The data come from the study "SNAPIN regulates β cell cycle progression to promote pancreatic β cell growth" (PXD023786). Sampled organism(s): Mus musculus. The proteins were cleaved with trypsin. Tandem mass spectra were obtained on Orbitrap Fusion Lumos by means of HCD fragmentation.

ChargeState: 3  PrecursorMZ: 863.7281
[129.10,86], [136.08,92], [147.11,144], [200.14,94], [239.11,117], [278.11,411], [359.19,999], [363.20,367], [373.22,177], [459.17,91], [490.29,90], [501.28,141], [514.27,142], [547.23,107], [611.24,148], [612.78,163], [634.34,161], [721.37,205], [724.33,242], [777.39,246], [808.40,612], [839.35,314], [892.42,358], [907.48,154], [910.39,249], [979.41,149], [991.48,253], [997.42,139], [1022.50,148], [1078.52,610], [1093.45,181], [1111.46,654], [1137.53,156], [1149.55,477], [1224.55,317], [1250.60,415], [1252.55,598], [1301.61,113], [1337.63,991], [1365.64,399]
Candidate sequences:
  THQEDIDASNIIDDDVSSGSTIEK: 99%
Mods: none
Formula: C105H169N29O47
Theoretical neutral mass: 2588.1726 Da
Precursor error: -3.9 ppm
Intensity explained: 66%
Source protein: CD44 antigen (Cd44, P15379)
Species: Mus musculus
Order not shown by the fragments: T1-H2, Q3-D5, G19-S20, T21-E23
Interpreted peaks: internal GSTI 359.19, b12 1337.63, b10 1111.46, y8 808.40, y12 1252.55, y13 1365.64, b11 1224.55, b7 839.35, b8 910.39, b6 724.33, y7 721.37, b10-H2O 1093.45, b11^2 612.78, y6 634.34, y11 1137.53, y9 907.48, b9-H2O 979.41, b5 611.24, y10 1022.50, y1 147.11, b9 997.42, b2 239.11, b10-H2O^2 547.23, internal IDDD 459.17, y4 490.29, y1-H2O 129.10